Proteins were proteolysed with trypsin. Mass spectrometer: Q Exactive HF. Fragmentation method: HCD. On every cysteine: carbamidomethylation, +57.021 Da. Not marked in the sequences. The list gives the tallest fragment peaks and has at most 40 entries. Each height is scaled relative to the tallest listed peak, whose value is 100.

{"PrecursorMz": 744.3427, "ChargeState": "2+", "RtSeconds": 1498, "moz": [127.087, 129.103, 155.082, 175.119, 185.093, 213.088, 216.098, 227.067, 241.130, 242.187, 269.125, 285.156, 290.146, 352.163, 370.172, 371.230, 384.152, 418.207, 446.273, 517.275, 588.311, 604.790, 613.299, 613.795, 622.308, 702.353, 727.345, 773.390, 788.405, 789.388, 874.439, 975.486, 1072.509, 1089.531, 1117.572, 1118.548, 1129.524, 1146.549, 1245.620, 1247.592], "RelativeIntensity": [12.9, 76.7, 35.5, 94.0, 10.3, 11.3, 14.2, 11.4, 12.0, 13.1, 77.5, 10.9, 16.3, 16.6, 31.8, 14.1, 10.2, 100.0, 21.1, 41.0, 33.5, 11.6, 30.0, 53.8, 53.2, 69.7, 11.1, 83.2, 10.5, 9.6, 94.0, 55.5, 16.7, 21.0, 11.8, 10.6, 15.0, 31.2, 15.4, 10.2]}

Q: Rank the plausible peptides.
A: [+42.0106]-SDPGNTTANAVGADR
P(correct): 0.99
Alternative assignments: none

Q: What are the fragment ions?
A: PG-CO internal = 127.087, PG internal = 155.082, y1 = 175.119, DP-CO internal = 185.093, DP internal = 213.088, NT internal = 216.098, b2-H2O = 227.067, PGN internal = 269.125, NAV internal = 285.156, y2 = 290.146, PGNT internal = 370.172, DPGN internal = 384.152, y4 = 418.207, y5 = 517.275, y6 = 588.311, y13-H2O²⁺ = 613.299, y13-NH3²⁺ = 613.795, y13²⁺ = 622.308, y7 = 702.353, y8 = 773.390, y9 = 874.439, y10 = 975.486, y11-NH3 = 1072.509, y11 = 1089.531, y12-NH3 = 1129.524, y12 = 1146.549

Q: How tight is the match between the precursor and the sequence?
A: The theoretical value, m/z 744.3397, yields a relative error of +4.1 ppm.